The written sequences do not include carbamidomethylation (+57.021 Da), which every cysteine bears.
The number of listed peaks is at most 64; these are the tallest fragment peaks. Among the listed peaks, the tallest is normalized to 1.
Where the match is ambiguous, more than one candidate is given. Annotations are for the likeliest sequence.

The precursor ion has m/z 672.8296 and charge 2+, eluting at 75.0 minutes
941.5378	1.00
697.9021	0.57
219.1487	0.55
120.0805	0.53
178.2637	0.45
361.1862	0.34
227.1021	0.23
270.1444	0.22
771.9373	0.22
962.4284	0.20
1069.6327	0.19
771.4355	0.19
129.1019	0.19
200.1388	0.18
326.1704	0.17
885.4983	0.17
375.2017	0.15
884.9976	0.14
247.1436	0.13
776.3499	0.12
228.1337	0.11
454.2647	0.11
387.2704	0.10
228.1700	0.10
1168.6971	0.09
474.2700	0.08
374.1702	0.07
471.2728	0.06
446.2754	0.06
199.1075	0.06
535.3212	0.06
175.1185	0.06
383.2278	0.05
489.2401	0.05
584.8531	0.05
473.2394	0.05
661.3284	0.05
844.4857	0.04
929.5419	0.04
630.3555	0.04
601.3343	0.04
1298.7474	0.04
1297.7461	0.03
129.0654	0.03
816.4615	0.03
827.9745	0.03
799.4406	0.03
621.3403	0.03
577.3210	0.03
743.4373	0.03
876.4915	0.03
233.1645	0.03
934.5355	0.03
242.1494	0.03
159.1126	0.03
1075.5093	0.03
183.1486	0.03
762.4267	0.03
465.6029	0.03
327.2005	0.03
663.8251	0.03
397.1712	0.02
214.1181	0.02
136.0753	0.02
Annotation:
y1 +R 175.12
y4 +GQE 489.24
y6 +TA 661.33
y7 +D 776.35
y8 +W 962.43
y9 +L 1075.51
b2 +[+27.9949]-LQ 270.14
b3 +L 383.23
a2 242.15
prec-H2O²⁺ 663.83
ID: [+27.9949]-LQLWDTAGQER, less likely or [+27.9949]-LQIWDTAGQER, less likely
The I/L forms fit the peaks equally well.

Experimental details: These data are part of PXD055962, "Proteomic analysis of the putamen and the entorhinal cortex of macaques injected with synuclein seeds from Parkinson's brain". The sample: organism: Papio (baboon). Proteolytic enzyme: trypsin. Mass spectrometer Orbitrap Fusion Lumos, fragmentation HCD.